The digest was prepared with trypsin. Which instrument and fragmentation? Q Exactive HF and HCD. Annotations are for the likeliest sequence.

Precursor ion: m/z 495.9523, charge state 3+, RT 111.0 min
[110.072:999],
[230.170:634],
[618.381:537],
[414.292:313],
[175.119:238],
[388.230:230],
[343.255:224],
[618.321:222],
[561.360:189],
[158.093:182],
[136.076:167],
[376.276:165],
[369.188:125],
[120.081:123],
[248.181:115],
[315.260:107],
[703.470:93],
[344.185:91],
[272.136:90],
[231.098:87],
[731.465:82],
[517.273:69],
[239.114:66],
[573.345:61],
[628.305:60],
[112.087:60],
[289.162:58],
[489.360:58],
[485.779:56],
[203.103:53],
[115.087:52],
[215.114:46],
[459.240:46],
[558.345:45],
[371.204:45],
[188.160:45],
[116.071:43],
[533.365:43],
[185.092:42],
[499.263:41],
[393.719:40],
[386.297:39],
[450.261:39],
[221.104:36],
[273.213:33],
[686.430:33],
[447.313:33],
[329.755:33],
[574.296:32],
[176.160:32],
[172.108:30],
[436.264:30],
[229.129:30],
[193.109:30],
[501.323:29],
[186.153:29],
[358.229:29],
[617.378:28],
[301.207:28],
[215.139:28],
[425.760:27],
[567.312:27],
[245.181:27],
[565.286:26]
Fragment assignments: 175.119 (y1 +R) | 289.162 (y3 +GG) | 388.230 (y4 +V) | 517.273 (y5 +E) | 618.321 (y6 +T) | 343.255 (b1 +[+229.1629]-L) | 414.292 (b2 +A) | 561.360 (b3 +F) | 618.381 (b4 +G) | 731.465 (b5 +I) | 158.093 (y1-NH3) | 215.114 (y2-NH3) | 272.136 (y3-NH3) | 371.204 (y4-NH3) | 499.263 (y5-H2O) | 369.188 (y7-H2O^2+) | 425.760 (b6-H2O^2+) | 315.260 (a1) | 386.297 (a2) | 533.365 (a3) | 703.470 (a5) | 203.103 (internal-TE-CO) | 221.104 (internal-HT-H2O) | 231.098 (internal-TE) | 239.114 (internal-HT) | 110.072 (immonium H) | 112.087 (immonium R-NH3) | 120.081 (immonium F) | 230.170 (tag ion)
ID: [+229.1629]-LAFGIHTEVGGR (firm, 99%)
Error: +3.2 ppm | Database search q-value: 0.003 | Neutral mass: 1484.835 Da | Residues whose order the peaks leave open: none